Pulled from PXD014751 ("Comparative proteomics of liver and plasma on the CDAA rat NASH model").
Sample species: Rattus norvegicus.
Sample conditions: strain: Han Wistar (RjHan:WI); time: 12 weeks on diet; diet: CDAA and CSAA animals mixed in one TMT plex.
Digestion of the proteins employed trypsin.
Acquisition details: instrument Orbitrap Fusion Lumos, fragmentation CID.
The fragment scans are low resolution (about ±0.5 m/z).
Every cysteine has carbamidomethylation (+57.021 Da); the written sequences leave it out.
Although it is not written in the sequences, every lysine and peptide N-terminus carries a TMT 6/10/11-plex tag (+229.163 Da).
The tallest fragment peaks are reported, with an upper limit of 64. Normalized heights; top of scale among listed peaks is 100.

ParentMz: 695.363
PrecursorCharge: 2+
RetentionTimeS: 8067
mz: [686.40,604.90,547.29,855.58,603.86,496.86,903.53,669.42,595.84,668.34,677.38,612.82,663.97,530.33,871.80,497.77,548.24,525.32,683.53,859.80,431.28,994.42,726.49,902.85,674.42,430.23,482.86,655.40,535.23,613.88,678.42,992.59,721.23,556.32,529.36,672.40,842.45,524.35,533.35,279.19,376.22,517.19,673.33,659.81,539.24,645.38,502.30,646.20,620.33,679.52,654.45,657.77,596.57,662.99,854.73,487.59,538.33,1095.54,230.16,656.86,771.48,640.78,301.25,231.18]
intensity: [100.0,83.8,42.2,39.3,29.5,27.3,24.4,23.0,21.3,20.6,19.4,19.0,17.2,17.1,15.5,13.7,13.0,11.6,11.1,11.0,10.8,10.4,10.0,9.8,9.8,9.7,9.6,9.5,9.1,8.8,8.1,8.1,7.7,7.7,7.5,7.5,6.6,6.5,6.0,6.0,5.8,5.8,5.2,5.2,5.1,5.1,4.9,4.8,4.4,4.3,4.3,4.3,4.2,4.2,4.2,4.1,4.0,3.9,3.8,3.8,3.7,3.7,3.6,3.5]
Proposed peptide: VNLIGEHTDY (prob. 99%)
Mods: only the fixed ones; Molecular formula: C59[13C]4H97N14[15N]O20; Calculated monoisotopic mass: 1388.7139 Da; Matched intensity: 46%; Source protein: Galactokinase (Galk1, A0A8I6ARU6); Protein positions: 38-47; Protein's organism: Rattus norvegicus; Observed mass: 1388.711 Da; Peptide ends: one end was not made by the enzyme; Stretches of unproven order: V1-L3
Fragment matches:
m/z 535.23: y4
m/z 721.23: y6
m/z 556.32: b3
m/z 669.42: b4
m/z 726.49: b5
m/z 855.58: b6
m/z 992.59: b7
m/z 496.86: b7^2
m/z 547.29: b8^2
m/z 604.90: b9^2
m/z 279.19: y2-H2O
m/z 517.19: y4-H2O
m/z 538.33: b3-H2O
m/z 539.24: b3-NH3
m/z 301.25: a1
m/z 686.40: prec-H2O^2